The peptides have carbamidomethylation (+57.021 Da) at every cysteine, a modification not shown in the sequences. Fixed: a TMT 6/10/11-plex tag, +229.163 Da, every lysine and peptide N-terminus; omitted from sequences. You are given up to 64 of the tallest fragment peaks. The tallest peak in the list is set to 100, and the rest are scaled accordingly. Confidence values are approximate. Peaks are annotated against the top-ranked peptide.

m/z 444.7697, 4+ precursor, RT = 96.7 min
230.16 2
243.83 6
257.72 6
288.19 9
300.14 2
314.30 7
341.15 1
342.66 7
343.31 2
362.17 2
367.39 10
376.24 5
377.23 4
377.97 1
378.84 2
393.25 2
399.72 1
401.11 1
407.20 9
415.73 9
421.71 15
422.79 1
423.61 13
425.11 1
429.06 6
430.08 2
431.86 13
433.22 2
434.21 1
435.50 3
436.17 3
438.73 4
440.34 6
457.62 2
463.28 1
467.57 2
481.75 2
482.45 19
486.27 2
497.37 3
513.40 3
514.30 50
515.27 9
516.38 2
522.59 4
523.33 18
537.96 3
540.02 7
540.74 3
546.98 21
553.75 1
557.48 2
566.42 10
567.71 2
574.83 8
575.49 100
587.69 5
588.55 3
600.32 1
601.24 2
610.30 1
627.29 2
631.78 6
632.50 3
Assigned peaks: 376.24 is y1+ +K; 367.39 is y2++ +K; 431.86 is y3++ +E; 482.45 is y4++ +T; 546.98 is y5++ +E; 575.49 is y6++ +G; 421.71 is y7+++ +I; 514.30 is b2+ +FH; 407.20 is b5++ +IGE; 566.42 is y6-H2O++; 486.27 is a2+; 515.27 is b2+ isotope
Possible sequences:
  FHIGETEKK [0.99]
Modified residues: only the fixed ones; Elemental formula: C73[13C]12H137N16[15N]3O21; Mass error: -3.0 ppm; Share of listed intensity explained: 57%; Bond coverage: 7 of 8; Source protein: Transmembrane emp24 domain-containing protein 9 (Tmed9, Q5I0E7); Position in protein: 40-48; Protein's organism: Rattus norvegicus; Order taken from the database: F1-H2

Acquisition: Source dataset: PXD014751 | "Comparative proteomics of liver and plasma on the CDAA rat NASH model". The analysed material came from Rattus norvegicus. Conditions of this sample: strain: Han Wistar (RjHan:WI); time: 12 weeks on diet; diet: CDAA and CSAA animals mixed in one TMT plex. Protease: trypsin. Which instrument and fragmentation? Orbitrap Fusion Lumos and CID. Fragments were measured at unit resolution, so match them within 0.5 m/z.